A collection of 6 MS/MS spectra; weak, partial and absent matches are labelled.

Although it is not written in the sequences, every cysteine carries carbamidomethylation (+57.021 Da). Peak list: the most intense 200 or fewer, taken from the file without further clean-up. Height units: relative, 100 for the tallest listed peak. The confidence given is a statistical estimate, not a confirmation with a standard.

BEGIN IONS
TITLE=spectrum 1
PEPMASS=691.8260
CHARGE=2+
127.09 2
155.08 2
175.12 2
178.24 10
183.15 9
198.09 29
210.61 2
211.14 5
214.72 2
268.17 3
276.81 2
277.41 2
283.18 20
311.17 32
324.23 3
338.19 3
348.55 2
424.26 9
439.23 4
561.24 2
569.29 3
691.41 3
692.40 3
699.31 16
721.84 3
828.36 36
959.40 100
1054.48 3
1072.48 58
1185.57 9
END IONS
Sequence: LVPNETM(ox)MEFR
Reliability: 30%
Alternative assignments: LVPNETMM(ox)EFR (25%)
Too few site-determining ions to place the modification firmly.
Explained peaks, assuming the first: 175.12 y1 | 311.17 internal VPN | 424.26 b4 | 959.40 y7

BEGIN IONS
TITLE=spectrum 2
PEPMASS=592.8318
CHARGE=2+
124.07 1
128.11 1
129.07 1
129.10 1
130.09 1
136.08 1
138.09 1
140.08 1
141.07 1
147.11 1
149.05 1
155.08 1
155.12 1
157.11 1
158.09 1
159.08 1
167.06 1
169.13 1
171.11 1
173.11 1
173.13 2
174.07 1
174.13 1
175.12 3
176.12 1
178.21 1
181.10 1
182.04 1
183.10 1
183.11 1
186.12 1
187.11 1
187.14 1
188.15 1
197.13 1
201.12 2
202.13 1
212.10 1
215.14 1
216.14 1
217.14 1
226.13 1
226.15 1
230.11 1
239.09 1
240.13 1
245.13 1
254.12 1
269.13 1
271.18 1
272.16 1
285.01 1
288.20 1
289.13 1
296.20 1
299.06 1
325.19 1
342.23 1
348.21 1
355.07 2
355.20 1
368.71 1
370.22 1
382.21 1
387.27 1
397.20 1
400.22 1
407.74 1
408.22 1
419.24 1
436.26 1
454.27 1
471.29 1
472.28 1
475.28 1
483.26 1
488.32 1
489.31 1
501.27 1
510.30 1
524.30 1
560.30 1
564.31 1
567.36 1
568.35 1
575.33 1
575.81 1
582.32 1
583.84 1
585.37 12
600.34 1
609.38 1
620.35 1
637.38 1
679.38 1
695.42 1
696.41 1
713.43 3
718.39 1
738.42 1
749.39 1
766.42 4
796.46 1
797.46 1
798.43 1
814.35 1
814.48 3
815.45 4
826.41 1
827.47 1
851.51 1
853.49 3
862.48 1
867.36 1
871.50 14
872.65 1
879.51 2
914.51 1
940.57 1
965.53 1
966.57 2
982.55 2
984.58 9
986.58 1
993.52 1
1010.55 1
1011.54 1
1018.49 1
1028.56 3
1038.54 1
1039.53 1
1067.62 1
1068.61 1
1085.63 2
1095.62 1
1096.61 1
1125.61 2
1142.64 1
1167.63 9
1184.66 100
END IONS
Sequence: RNVPGLEIMR
Reliability: 90%
Formula: C50H89N17O14S
Protein match: Uncharacterized protein LOC113499552 (LOC113499552, A0A7E5W5V6)
Explained peaks: 157.11 y1-H2O | 158.09 y1-NH3 | 175.12 y1 | 176.12 y1+i | 254.12 b2-NH3 | 289.13 y2-NH3 | 342.23 a3 | 370.22 b3 | 408.22 y7^2 | 419.24 y3 | 524.30 b5 | 609.38 a6 | 620.35 b6-NH3 | 637.38 b6 | 718.39 y6 | 738.42 a7 | 749.39 b7-NH3 | 766.42 b7 | 798.43 y7-NH3 | 815.45 y7 | 851.51 a8 | 862.48 b8-NH3 | 879.51 b8 | 914.51 y8 | 982.55 a9 | 993.52 b9-NH3 | 1010.55 b9 | 1028.56 y9 | 1184.66 precursor

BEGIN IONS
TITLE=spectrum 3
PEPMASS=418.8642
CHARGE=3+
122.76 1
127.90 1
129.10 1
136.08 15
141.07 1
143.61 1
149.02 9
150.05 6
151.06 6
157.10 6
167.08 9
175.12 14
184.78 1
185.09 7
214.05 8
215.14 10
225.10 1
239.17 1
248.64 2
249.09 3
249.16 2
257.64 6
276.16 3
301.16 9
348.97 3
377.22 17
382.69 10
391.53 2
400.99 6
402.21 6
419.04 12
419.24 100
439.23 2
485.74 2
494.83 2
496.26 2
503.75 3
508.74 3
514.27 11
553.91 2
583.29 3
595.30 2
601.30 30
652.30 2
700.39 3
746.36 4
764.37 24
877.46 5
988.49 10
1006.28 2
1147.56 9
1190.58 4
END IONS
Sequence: TM(ox)ELYSHTTR
Reliability: 99%
Formula: C52H83N15O19S
Explained peaks: 136.08 Imm-Y | 175.12 y1 | 185.09 b2-CH4SO | 225.10 internal SH | 248.64 y4-H2O^2 | 249.09 b2 | 257.64 y4^2 | 276.16 y2 | 301.16 y5^2 | 377.22 y3 | 382.69 y6^2 | 439.23 y7^2 | 496.26 y4-H2O | 503.75 y8^2 | 514.27 y4 | 583.29 y5-H2O | 601.30 y5 | 746.36 y6-H2O | 764.37 y6 | 877.46 y7 | 988.49 y8-H2O

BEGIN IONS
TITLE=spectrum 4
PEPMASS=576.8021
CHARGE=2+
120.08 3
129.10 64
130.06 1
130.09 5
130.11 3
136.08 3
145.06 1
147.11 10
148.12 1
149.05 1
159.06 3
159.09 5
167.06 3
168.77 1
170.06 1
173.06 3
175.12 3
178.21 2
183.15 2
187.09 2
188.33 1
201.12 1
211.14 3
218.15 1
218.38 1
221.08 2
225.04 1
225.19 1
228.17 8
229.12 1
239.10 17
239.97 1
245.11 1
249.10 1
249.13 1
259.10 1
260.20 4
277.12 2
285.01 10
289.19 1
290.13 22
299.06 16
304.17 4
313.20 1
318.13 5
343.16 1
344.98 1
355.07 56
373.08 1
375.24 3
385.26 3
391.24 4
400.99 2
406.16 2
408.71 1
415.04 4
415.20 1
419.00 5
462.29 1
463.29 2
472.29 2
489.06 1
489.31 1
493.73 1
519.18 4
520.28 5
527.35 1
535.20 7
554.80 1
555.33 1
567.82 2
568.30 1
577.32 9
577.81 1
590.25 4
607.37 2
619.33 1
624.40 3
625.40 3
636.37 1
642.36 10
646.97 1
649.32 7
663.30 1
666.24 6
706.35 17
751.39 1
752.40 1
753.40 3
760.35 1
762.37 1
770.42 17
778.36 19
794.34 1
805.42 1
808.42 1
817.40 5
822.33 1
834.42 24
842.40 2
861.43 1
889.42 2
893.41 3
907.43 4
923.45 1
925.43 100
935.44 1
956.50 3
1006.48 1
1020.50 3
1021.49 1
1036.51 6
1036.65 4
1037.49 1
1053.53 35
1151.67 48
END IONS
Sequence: VKFEEEMIK
Reliability: 99%
Formula: C52H85N11O16S
Protein match: Epoxide hydrolase (LOC113501469, A0A7E5WDC0)
Explained peaks: 120.08 Imm-F | 129.10 y1-H2O | 130.09 y1-NH3 | 130.11 y1-H2O+i | 147.11 y1 | 148.12 y1+i | 211.14 b2-NH3 | 228.17 b2 | 260.20 y2 | 375.24 b3 | 391.24 y3 | 406.16 internal FEE | 519.18 internal EEEM | 520.28 y4 | 535.20 internal FEEE | 649.32 y5 | 760.35 y6-H2O | 762.37 b6 | 778.36 y6 | 893.41 b7 | 907.43 y7-H2O | 925.43 y7 | 1006.48 b8 | 1036.51 y8-NH3 | 1053.53 y8

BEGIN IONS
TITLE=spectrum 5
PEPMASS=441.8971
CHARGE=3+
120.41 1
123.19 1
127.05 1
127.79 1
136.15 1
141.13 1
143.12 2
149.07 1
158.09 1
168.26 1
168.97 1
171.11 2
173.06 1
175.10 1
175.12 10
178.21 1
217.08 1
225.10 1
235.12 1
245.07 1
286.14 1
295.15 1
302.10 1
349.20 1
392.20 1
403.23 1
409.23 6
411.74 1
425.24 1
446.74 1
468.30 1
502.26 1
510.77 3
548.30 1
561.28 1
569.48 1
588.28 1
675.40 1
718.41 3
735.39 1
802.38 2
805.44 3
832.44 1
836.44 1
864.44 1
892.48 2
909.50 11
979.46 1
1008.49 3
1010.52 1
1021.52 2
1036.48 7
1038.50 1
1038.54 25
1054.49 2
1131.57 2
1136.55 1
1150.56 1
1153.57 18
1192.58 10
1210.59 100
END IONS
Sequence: IGDESSGLRPHR
Reliability: 99%
Formula: C54H90N20O19
Protein match: peptidylprolyl isomerase (LOC113494717, A0A7E5VKY5)
Explained peaks: 143.12 a2 | 158.09 y1-NH3 | 171.11 b2 | 173.06 internal GD | 175.12 y1 | 217.08 internal ES | 235.12 internal PH | 245.07 internal DE | 286.14 b3 | 295.15 y2-NH3 | 302.10 internal GDE | 392.20 y3-NH3 | 403.23 y7-NH3^2 | 409.23 y3 | 411.74 y7^2 | 446.74 y8-NH3^2 | 510.77 y9-H2O^2 | 548.30 y4-NH3 | 718.41 y6-NH3 | 805.44 y7-NH3 | 892.48 y8-NH3 | 909.50 y8 | 1021.52 y9-NH3 | 1038.54 y9 | 1136.55 y10-NH3 | 1153.57 y10 | 1192.58 y11-H2O | 1210.59 y11

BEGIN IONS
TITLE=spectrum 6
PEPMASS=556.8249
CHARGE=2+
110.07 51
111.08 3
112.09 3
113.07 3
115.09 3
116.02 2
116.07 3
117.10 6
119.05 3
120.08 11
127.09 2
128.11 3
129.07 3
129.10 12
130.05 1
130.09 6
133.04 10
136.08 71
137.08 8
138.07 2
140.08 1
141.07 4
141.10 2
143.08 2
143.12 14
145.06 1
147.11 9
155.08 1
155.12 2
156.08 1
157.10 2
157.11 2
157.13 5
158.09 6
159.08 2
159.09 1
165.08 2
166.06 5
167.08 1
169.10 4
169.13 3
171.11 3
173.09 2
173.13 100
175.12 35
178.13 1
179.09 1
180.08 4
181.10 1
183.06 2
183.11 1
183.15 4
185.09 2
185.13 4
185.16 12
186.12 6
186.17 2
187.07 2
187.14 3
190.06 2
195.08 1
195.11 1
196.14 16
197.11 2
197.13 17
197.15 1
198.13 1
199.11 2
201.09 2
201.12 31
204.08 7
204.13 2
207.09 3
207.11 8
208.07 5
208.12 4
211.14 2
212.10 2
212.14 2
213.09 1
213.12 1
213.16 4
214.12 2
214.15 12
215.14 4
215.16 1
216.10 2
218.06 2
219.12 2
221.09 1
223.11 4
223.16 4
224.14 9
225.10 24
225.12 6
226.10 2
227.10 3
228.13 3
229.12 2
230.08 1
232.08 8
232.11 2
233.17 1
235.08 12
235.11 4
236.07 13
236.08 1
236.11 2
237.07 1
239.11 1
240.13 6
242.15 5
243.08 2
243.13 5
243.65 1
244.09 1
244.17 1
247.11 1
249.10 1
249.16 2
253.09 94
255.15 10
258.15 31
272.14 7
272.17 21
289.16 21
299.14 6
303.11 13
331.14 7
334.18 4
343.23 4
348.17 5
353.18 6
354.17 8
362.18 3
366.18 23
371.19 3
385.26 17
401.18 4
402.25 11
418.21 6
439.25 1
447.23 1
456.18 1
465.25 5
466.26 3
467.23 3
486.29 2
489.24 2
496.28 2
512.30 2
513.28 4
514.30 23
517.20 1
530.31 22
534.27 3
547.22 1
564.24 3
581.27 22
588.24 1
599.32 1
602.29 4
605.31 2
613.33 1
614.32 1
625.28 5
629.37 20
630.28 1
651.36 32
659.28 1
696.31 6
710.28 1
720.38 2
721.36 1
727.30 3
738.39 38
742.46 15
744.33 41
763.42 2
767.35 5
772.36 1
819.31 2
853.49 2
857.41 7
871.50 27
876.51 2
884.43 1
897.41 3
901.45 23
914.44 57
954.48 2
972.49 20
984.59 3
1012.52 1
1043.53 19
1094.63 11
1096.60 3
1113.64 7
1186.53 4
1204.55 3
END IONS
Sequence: QLELVQGAVR
Reliability: 90%
Formula: C48H85N15O15
Explained peaks: 112.09 Imm-R-NH3 | 157.11 y1-H2O | 158.09 y1-NH3 | 175.12 y1 | 214.15 a2 | 215.16 a2+i | 224.14 b2-H2O | 225.12 b2-NH3 | 242.15 b2 | 353.18 b3-H2O | 371.19 b3 | 402.25 y4 | 466.26 b4-H2O | 513.28 y5-NH3 | 530.31 y5 | 629.37 y6 | 742.46 y7 | 853.49 y8-H2O | 871.50 y8 | 984.59 y9

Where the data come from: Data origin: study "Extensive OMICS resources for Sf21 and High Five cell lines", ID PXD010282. The study covers Spodoptera frugiperda and Trichoplusia ni. Cleaved with trypsin. Fragments with a clear isotope pattern were recalculated as singly charged ions.